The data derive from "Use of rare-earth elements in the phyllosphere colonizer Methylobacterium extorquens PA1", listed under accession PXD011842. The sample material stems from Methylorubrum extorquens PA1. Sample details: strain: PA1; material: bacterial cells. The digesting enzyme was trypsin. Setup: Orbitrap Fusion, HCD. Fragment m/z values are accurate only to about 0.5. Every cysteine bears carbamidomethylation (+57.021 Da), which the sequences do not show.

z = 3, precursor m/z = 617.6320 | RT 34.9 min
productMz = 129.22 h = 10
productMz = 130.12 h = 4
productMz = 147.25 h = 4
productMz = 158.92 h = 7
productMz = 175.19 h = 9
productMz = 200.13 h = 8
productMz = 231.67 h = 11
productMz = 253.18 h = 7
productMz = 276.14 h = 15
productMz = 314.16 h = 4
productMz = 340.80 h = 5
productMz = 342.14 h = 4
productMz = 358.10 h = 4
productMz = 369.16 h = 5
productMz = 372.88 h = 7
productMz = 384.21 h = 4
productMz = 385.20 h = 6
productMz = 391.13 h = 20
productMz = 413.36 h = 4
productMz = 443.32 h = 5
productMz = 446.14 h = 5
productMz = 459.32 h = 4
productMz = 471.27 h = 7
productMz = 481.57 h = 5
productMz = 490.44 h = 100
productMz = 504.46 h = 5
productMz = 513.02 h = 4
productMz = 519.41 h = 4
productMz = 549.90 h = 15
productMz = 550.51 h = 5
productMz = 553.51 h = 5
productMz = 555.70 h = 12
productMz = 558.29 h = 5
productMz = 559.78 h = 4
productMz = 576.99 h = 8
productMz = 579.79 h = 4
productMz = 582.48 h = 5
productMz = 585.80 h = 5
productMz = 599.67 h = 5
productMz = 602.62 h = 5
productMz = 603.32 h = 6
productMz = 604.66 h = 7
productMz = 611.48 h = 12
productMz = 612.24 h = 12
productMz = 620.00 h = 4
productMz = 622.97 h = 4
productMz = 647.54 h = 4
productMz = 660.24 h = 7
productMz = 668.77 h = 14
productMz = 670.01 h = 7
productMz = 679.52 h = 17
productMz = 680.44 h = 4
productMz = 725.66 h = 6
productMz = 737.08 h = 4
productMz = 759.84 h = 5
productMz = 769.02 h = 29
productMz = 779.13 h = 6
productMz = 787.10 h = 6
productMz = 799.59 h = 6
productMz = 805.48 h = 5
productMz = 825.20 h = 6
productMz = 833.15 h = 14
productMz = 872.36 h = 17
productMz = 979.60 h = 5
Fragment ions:
175.19  y1 +R
231.67  y3++ +MR
490.44  y8++
668.77  y11++ +KND
769.02  y13++ +SL
833.15  y14++ +Q
555.70  y14+++
872.36  b8
384.21  b4-H2O
Best candidate: DAQSLKNDPAFSDMRR [99%]
Mods: none; Formula: C76H123N25O27S; Bond coverage: 6 of 15; Stretches of unproven order: D1-A2, S4-L5, K6-D8, P9-D13, M14-R15